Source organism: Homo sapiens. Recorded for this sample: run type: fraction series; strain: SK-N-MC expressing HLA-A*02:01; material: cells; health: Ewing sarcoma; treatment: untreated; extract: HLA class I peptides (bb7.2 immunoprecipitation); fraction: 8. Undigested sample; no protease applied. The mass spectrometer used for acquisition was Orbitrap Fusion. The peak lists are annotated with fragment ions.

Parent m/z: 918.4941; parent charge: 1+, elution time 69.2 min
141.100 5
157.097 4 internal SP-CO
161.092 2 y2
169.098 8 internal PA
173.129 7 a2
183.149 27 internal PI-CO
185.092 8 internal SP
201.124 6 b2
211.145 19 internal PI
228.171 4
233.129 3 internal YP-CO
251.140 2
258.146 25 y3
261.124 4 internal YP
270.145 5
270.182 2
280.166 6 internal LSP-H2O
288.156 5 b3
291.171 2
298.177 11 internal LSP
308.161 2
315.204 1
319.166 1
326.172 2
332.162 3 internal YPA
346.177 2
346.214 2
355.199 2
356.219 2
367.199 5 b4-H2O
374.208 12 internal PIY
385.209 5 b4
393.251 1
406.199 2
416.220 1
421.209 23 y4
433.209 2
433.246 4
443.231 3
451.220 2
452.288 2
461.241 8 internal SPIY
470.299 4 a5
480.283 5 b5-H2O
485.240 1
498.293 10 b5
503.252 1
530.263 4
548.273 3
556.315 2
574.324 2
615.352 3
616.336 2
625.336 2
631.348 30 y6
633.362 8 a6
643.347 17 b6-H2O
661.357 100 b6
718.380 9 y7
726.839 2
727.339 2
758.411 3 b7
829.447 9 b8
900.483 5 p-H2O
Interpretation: SLSPIYPAA - very high, 99%
Formula: C43H67N9O13
Theoretical neutral mass: 917.4858 Da
Precursor error: +1.1 ppm
Source protein: DNA ligase 1 (LIG1, P18858)
Taxon: Homo sapiens
Measured neutral mass: 917.487 Da
Stretches of unproven order: S1-L2